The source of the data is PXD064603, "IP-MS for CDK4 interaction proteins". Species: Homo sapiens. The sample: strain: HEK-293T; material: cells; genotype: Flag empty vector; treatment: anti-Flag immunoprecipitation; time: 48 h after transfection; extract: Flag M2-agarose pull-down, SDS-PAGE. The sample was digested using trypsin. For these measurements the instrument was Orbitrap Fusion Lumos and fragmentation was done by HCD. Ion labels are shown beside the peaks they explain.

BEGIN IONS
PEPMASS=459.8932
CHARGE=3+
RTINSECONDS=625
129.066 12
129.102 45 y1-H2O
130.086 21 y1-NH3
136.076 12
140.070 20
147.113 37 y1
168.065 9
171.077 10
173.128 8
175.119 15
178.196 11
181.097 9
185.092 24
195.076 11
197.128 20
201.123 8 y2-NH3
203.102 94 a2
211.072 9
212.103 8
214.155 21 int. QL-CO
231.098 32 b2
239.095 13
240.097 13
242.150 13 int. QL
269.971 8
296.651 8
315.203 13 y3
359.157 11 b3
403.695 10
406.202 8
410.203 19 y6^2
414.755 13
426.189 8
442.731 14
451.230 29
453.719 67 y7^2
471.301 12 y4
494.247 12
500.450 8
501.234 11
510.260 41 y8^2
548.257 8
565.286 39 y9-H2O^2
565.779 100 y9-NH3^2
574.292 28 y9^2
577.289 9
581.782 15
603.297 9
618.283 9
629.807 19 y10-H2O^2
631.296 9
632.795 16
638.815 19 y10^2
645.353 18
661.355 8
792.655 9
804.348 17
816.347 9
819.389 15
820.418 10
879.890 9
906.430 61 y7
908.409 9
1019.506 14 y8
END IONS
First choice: TEQLSC(cam)M(cam)RPAK (confidence 0.90)
Modified residues: carbamidomethylation on C6 and carbamidomethylation on M7 | Molecular formula: C55H96N18O19S2 | Calculated monoisotopic mass: 1376.6541 Da | Error: +2.7 ppm | Bond coverage: 8 of 10 | Measured neutral mass: 1376.658 Da | Residues the ladder does not order: C6-M7, P9-A10